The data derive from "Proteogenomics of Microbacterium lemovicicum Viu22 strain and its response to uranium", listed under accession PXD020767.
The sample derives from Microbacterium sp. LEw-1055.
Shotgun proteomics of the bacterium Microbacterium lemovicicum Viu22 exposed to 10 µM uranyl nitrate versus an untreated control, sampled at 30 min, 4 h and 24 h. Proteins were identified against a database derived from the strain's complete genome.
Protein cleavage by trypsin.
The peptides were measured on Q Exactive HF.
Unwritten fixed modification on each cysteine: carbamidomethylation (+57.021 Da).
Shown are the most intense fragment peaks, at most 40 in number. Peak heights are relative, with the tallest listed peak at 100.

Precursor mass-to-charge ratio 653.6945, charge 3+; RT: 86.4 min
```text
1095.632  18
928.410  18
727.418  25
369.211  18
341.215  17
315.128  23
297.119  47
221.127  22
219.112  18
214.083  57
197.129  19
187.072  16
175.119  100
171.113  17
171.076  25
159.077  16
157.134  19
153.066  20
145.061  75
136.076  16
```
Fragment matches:
145.061: b2
159.077: internal-TG
171.113: internal-GL
175.119: y1
214.083: b3-H2O
219.112: internal-FA
315.128: b4-H2O
369.211: internal-LPTG
727.418: y6
1095.632: y10
Likeliest peptide: SGSTFALSLPTGLPAEVRR (60%)
Precursor neutral mass: 1958.062 Da